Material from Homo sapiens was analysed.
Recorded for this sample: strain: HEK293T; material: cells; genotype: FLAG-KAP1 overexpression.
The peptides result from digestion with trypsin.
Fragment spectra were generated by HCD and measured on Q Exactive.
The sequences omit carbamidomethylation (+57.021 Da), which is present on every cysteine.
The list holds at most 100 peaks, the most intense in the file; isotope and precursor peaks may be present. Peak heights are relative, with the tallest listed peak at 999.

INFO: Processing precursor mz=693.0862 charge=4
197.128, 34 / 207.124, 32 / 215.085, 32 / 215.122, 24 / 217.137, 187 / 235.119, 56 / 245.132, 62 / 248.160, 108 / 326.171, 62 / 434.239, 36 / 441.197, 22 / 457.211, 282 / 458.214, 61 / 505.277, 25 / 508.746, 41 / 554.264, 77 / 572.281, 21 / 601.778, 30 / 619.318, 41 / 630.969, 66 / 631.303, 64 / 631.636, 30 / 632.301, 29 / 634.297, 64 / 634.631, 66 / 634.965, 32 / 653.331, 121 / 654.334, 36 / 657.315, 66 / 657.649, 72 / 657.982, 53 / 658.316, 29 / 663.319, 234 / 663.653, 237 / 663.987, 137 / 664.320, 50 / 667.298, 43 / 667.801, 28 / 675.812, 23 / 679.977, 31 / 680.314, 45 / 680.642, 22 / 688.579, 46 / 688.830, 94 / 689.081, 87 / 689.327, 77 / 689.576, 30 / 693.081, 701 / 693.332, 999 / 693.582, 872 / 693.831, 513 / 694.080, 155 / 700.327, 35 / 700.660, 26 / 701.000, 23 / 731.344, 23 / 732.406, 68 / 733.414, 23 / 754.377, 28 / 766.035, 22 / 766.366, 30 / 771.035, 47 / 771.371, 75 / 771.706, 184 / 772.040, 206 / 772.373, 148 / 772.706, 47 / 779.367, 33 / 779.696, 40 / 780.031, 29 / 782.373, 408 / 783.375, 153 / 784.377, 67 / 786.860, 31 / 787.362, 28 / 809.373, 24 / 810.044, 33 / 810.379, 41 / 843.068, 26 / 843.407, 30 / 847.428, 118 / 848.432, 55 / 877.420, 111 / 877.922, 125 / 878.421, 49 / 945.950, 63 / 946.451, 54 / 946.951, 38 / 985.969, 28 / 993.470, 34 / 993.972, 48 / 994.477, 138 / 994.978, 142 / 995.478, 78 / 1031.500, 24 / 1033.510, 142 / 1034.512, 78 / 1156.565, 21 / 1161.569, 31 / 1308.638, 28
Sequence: none found